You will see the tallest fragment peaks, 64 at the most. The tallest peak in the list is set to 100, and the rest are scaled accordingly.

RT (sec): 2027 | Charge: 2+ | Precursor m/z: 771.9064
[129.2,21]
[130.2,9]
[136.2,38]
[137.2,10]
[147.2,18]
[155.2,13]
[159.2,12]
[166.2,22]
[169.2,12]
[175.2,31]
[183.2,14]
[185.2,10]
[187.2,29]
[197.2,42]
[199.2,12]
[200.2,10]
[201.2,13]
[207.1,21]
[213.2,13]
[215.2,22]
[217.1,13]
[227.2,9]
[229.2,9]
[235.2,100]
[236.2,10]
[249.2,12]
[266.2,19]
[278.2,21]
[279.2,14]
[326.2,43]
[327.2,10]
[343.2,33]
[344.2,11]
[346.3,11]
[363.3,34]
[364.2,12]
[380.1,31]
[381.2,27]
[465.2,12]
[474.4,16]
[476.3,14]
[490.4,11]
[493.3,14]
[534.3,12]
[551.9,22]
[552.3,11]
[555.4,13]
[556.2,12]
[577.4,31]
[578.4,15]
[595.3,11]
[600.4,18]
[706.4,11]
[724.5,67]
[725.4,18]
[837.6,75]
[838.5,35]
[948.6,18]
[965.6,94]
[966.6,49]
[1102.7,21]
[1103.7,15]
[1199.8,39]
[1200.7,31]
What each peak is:
y1 +R 175.2
y3 +PA 343.2
y4 +F 490.4
y5 +S 577.4
y6 +F 724.5
y7 +I 837.6
y8 +Q 965.6
y9 +H 1102.7
y9 2+ 551.9
y10 +P 1199.8
y10 2+ 600.4
b2 +IT 215.2
b5 +EPH 578.4
b6 +Q 706.4
y2-NH3 229.2
b2-H2O 197.2
b3-H2O 326.2
a2 187.2
b8-H2O or y8-NH3 948.6
y6 isotope 725.4
y7 isotope 838.5
y9 isotope 1103.7
Ranking:
- ITEPHQIFSFPAR [very high, 99%]
Theoretical neutral mass: 1541.7991 Da
Precursor mass error: -0.5 ppm
Share of listed intensity explained: 47%
Backbone bonds with an ion: 10 of 12
Termini: one end was not made by the enzyme

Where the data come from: The specimen is from Apis mellifera. Conditions of this sample: material: hemocytes; extract: cell-surface tryptic shaving peptides. Enzymatic digestion was performed using trypsin. The instrument in this experiment was Orbitrap Exploris 240; ions were fragmented by HCD. MS2 resolution: low (0.5 m/z tolerance).